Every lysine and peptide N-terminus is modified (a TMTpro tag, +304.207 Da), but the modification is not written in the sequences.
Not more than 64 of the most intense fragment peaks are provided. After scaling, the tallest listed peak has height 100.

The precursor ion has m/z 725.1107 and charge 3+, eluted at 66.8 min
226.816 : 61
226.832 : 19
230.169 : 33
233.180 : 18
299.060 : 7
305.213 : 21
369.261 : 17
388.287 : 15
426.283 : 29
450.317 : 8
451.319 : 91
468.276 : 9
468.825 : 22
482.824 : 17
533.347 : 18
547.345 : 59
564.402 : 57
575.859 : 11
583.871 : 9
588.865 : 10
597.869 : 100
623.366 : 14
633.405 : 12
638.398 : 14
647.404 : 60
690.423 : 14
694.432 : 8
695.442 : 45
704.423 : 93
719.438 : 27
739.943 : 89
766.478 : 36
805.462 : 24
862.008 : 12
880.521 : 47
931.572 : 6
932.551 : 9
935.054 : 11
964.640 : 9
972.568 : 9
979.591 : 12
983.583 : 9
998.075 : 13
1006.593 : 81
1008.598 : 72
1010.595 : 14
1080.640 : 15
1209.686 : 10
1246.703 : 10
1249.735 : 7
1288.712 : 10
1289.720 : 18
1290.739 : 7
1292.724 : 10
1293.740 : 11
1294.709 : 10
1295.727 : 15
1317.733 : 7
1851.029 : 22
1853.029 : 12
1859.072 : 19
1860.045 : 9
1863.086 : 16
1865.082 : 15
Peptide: KNIETVNAMLK, 0.99
Monoisotopic mass: 2172.3122 Da | Error: -0.9 ppm | Intensity explained: 56% | Bond coverage: 10 of 10 | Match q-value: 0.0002 | Taxon: Bdellovibrio bacteriovorus | Order not fixed by the main ion series: none
Ions assigned: 305.213: cleaved tag; 369.261: b_1++; 426.283: b_2++; 451.319: y_1; 482.824: b_3++; 547.345: b_4++; 564.402: y_2; 588.865: b_5-H2O++; 597.869: b_5++; 638.398: b_6-H2O++; 647.404: b_6++; 695.442: y_3; 704.423: b_7++; 719.438: precursor-NH3+++; 739.943: b_8++; 766.478: y_4; 805.462: b_9++; 862.008: b_10++; 880.521: y_5; 964.640: b_3; 979.591: y_6; 1080.640: y_7; 1209.686: y_8

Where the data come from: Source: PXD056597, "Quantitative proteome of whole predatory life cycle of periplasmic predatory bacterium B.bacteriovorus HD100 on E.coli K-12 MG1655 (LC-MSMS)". The analysed material came from Bdellovibrio bacteriovorus HD100. Sample conditions: strain: HD100 and K-12 MG1655; material: cell pellet; genotype: wild type; medium: Ca/HEPES buffer. Proteins were digested with trypsin. The spectra were recorded on Orbitrap Fusion Lumos.